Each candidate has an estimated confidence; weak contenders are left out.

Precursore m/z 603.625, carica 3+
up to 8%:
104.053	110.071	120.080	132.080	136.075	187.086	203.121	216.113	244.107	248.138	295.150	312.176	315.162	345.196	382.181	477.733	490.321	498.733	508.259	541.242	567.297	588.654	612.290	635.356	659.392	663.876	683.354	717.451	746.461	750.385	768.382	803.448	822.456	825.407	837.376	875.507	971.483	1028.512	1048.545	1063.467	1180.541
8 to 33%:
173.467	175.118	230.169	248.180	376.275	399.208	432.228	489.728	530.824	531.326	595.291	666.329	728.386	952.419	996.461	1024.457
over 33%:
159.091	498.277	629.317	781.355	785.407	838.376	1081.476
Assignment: (tmt)-DSYADGWGVMVSHR
Confidence in the match: 99%
Monoisotopic mass: 1807.8515 Da; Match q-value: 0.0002; Measured neutral mass: 1807.853 Da
Labelled peaks: 104.053 (Imm-M), 110.071 (Imm-H), 136.075 (Imm-Y), 159.091 (Imm-W), 175.118 (y1), 216.113 (internal GW-CO), 230.169 (tag ion), 244.107 (internal GW), 295.150 (y2-NH3), 312.176 (y2), 315.162 (y5(2+)), 345.196 (b1), 382.181 (y3-NH3), 399.208 (y3), 432.228 (b2), 477.733 (y8-NH3(2+)), 498.277 (y4), 567.297 (a3), 595.291 (b3), 612.290 (y5-NH3), 629.317 (y5), 666.329 (b4), 728.386 (y6), 768.382 (y7-NH3), 781.355 (b5), 785.407 (y7), 838.376 (b6), 971.483 (y8), 996.461 (a7), 1024.457 (b7), 1028.512 (y9), 1063.467 (b8-H2O), 1081.476 (b8), 1180.541 (b9)

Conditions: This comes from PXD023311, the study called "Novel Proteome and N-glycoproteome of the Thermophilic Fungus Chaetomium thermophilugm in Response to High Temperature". Sample species: Thermochaetoides thermophila. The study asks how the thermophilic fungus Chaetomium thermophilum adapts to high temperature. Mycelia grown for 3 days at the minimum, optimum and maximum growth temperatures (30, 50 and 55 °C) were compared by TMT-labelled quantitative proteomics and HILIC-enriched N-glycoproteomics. Experimental condition: strain: CGMCC 3.17990; material: mycelium; medium: CCM medium; time: 3 days growth; temperature: 30, 50 and 55 °C mixed in one TMT set; fraction: 14. Protease: trypsin. The measurements used Q Exactive Plus as the mass spectrometer and HCD for fragmentation.